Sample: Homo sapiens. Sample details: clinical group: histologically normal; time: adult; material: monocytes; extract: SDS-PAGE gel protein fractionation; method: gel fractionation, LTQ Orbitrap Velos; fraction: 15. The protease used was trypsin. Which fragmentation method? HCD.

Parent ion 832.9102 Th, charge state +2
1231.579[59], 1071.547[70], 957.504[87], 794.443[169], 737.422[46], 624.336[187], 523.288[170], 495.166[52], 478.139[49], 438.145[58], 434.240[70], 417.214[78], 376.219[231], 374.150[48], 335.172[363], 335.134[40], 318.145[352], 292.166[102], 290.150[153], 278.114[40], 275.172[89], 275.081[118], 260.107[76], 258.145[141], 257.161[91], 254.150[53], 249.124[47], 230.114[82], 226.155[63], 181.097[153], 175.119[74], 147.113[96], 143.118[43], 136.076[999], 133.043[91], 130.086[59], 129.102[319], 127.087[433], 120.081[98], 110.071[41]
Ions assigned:
- y1, 147.113
- y2, 275.172
- y3, 376.219
- y4, 523.288
- y5, 624.336
- y6, 737.422
- y7, 794.443
- y8, 957.504
- y9, 1071.547
- y10, 1231.579
- b2, 335.172
- b3, 434.240
- y1-H2O, 129.102
- y1-NH3, 130.086
- y2-H2O, 257.161
- y2-NH3, 258.145
- b2-NH3, 318.145
- b3-NH3, 417.214
- int TQ, 230.114
- int TF, 249.124
- int VC(cam), 260.107
- int C(cam)N, 275.081
- int NY, 278.114
- int NYG, 335.134
- int VC(cam)N, 374.150
- int C(cam)NY, 438.145
- int C(cam)NYG, 495.166
- F immonium, 120.081
- C(cam) immonium, 133.043
- Y immonium, 136.076
Peptide call: (carb)-YKVC(cam)NYGLTFTQK, 0.99
Calculated monoisotopic mass: 1663.8028 Da | Share of listed intensity explained: 79% | Bonds covered: 11 of 12 | Order not shown by the fragments: Y1-K2